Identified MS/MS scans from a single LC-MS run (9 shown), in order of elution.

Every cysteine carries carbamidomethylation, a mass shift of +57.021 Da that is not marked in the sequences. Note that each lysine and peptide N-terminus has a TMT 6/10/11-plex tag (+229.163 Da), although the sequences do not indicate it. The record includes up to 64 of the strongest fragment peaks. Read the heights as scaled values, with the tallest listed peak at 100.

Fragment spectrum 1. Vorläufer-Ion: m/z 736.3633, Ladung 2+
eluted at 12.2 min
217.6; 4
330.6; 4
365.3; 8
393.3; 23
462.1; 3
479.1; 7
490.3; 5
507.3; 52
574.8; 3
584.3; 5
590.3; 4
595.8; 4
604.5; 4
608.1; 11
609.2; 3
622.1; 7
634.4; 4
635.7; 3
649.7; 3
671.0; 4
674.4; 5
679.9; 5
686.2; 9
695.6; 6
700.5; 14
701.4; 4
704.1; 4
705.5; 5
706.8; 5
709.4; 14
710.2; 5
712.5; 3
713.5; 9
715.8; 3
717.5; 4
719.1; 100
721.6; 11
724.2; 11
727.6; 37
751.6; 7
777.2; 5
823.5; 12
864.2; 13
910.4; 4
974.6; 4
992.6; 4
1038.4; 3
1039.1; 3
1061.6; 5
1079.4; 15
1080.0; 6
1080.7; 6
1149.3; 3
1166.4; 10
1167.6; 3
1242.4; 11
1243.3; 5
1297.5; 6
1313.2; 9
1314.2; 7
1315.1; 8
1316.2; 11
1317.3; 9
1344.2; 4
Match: YSQSQSQQMR 0.99
Order taken from the database: none
Identified fragments:
mz,ion
365.3,a1+
393.3,b1+
462.1,b2-H2O+
590.3,b3-H2O+
608.1,b3+
609.2,b3+ 13C
727.6,parent-H2O++
777.2,y6+
823.5,b5+
864.2,y7+
910.4,b6+
992.6,y8+
1038.4,b7+
1079.4,y9+
1149.3,b8-NH3+
1166.4,b8+
1167.6,b8+ 13C
1297.5,b9+

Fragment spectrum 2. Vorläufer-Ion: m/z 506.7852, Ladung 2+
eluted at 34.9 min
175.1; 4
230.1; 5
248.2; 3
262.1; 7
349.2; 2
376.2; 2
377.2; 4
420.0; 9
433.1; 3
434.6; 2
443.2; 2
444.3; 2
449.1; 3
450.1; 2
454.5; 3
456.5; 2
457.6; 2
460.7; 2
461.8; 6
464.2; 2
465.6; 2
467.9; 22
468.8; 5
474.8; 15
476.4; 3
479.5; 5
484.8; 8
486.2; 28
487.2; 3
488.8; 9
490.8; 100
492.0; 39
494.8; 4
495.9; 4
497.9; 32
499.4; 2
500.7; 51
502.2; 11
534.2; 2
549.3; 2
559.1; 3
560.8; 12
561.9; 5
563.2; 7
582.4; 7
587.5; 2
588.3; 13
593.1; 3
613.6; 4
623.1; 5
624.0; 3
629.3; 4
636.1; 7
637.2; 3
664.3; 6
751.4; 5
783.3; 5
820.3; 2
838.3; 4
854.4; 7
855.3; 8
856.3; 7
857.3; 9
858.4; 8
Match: FSVTSSR 0.90
Order taken from the database: none
Identified fragments:
mz,ion
175.1,y1+
262.1,y2+
377.2,b1+
433.1,y4-NH3+
464.2,b2+
497.9,parent-H2O++
549.3,y5+
563.2,b3+
664.3,b4+
751.4,b5+
820.3,b6-H2O+
838.3,b6+

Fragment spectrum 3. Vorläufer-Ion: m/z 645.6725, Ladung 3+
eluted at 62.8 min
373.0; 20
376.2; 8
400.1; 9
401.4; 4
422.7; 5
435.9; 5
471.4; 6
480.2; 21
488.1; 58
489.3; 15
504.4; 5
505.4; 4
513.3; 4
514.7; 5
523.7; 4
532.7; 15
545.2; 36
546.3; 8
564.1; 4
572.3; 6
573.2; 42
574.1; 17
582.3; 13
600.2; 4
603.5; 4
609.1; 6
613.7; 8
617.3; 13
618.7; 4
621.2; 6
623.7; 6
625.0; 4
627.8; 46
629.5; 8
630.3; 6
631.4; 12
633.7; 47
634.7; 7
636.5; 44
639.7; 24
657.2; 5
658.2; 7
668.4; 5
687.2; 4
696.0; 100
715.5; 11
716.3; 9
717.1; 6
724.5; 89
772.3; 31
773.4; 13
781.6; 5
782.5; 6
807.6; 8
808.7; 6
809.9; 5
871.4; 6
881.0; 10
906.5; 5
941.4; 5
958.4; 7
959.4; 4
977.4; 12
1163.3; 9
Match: QSSVSSTASVNLGDPTR 0.99
Order taken from the database: Q1-V4, S5-T7, P15-T16
Identified fragments:
mz,ion
373.0,y3+
480.2,b8-H2O++ or y9++
488.1,y4+
532.7,b9++
545.2,y5+
546.3,y5+ 13C
573.2,b10-H2O++
582.3,b10++
631.4,b4+
658.2,y6+
696.0,b12++
715.5,b13-H2O++
724.5,b13++
772.3,y7+
773.4,y7+ 13C
871.4,y8+
881.0,b16++
906.5,b7+
958.4,y9+
977.4,b8+

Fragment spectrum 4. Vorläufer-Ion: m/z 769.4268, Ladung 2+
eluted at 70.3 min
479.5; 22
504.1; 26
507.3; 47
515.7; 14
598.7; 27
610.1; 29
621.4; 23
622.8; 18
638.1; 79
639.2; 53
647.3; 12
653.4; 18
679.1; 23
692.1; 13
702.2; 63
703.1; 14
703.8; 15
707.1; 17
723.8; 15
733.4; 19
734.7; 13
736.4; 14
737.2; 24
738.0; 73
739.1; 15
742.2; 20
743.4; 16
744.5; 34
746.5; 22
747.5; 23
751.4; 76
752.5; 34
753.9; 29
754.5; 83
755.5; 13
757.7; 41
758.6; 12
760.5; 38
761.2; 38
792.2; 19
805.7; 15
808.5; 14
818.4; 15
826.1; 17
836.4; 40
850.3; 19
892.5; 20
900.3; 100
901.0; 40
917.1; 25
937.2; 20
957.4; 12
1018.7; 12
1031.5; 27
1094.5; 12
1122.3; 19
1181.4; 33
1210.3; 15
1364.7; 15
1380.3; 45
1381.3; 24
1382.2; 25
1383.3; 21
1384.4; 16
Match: GGYMPTPTGAK 0.90
Order taken from the database: G1-Y3, P5-T6, P7-T8, G9-K11
Identified fragments:
mz,ion
504.1,y3+
507.3,b3+
610.1,a4+
638.1,b4+
702.2,y5+
703.1,y5+ 13C
760.5,parent-H2O++
761.2,parent-NH3++
836.4,b6+
900.3,y7+
1031.5,y8+

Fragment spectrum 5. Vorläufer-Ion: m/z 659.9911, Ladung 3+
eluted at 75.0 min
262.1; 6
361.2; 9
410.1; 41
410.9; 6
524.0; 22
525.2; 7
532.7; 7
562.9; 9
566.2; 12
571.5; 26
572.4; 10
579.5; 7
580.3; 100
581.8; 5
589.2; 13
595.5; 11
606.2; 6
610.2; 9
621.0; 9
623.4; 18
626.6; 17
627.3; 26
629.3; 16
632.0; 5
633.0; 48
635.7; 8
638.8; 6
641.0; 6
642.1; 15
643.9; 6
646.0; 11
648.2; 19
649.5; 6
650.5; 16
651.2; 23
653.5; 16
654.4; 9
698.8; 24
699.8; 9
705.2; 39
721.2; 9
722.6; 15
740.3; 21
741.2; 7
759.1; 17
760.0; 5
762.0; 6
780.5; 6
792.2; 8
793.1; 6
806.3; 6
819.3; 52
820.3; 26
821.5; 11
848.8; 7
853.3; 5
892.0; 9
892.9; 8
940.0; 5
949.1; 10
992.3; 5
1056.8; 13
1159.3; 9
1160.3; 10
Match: DSTSTPNNLPPSMMTR 0.90
Order taken from the database: D1-L9, P10-R16
Identified fragments:
mz,ion
410.1,y7++ or b6++
524.0,y9++ or b8++
580.3,b9++
721.2,b12++ or b5+
819.3,y7+
820.3,y7+ 13C

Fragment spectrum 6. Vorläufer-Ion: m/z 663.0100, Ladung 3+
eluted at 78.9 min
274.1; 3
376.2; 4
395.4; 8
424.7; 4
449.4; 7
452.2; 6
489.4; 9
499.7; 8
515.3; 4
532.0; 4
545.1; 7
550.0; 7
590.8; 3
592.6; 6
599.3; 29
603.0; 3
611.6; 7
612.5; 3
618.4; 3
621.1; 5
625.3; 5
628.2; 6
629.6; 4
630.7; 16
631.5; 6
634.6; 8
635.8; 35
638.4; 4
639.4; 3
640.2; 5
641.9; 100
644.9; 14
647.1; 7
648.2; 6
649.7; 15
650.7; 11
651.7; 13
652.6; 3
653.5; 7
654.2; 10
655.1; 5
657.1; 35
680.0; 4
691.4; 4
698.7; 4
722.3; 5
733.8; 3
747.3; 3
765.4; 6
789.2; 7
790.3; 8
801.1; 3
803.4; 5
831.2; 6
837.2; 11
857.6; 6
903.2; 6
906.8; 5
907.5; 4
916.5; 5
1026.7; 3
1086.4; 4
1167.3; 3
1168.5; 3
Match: LSDEEGTNM(ox)HLQLVR 0.99
Order taken from the database: L1-E5, G6-M9, H10-L11, V14-R15
Identified fragments:
mz,ion
274.1,y2+
515.3,y4+
657.1,parent-H2O+++
765.4,y6+
801.1,b12++
803.4,b5+
857.6,b13++

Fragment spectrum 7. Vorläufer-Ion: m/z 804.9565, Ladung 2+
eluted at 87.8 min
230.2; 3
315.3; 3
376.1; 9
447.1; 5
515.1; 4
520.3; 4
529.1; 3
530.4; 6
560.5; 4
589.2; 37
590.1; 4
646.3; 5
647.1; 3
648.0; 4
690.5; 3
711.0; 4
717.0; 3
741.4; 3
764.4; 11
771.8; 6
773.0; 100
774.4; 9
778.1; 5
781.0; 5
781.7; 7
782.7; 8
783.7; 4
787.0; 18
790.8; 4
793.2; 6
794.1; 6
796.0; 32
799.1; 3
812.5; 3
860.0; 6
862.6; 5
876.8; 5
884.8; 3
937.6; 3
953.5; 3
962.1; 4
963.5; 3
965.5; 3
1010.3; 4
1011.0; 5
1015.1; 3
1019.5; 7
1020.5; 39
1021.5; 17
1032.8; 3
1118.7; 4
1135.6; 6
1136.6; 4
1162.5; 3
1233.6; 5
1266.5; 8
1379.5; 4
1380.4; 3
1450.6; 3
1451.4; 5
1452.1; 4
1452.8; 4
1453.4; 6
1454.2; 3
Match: LMDGTSQSLAK 0.99
Order taken from the database: T5-L9
Identified fragments:
mz,ion
376.1,y1+
447.1,y2+
589.2,b3+
590.1,b3+ 13C
646.3,b4+
796.0,parent-H2O++
963.5,y7+
1020.5,y8+
1021.5,y8+ 13C
1135.6,y9+
1136.6,y9+ 13C
1162.5,b9+
1233.6,b10+
1266.5,y10+

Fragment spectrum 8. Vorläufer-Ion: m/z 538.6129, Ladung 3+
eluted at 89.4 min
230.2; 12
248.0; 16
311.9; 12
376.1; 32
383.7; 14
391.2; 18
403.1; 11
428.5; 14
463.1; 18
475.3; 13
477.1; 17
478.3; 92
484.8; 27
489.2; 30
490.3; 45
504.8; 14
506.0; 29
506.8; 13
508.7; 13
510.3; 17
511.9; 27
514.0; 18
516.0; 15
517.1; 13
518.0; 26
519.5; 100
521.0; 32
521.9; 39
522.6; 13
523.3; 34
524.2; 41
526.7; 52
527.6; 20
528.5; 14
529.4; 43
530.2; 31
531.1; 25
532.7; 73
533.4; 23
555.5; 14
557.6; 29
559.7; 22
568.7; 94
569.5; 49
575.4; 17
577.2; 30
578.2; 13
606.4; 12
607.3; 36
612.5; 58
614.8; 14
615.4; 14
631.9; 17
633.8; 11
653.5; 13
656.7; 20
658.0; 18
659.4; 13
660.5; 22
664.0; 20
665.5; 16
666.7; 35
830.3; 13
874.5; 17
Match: EVSLTDYVSSER 0.99
Order taken from the database: E1-T5, S10-R12
Identified fragments:
mz,ion
391.2,y3+
428.5,y7++
478.3,y4+
519.5,b7++
532.7,parent-H2O+++
568.7,b8++
577.2,y5+
578.2,y5+ 13C
612.5,b9++
874.5,b6+

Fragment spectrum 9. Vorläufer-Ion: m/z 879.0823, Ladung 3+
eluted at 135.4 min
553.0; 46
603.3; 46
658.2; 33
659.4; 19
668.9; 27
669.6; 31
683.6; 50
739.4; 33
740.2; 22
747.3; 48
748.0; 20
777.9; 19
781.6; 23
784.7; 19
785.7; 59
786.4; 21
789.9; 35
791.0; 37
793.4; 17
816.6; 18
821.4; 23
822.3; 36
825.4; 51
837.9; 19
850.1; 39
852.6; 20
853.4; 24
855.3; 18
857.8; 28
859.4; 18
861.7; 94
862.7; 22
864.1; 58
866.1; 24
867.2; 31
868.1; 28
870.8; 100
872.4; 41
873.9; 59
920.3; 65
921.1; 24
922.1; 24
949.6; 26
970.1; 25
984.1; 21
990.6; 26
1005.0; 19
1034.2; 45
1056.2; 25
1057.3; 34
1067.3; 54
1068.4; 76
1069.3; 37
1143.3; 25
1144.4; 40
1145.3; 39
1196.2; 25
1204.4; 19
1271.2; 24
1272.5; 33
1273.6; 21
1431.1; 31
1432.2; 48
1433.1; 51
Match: TTPEYVFHCQSSVMSVCFAR 0.99
Order taken from the database: T1-E4, C9-Q10, S12-M14, S15-V16, C17-R20
Identified fragments:
mz,ion
553.0,y4+
658.2,b4+
739.4,y6+
747.3,b10++
784.7,y13++
821.4,b5+
920.3,b6+
921.1,b6+ 13C
1056.2,y9+
1067.3,b7+
1143.3,y10+
1204.4,b8+

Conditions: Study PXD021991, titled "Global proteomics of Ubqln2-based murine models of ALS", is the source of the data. Species listed for the study: Homo sapiens and Mus musculus. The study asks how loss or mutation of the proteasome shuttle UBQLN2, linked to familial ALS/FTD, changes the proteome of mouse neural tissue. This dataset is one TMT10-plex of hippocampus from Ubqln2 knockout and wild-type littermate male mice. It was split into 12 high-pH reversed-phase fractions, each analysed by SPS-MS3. Sample conditions: material: hippocampus; tmt channels: Ubqln2 knockout and wild type littermates mixed; method: TMT10-plex SPS-MS3, Orbitrap Fusion; fraction: 11. Proteolysis: trypsin. Method used for fragmentation: CID. Fragment m/z values are accurate only to about 0.5.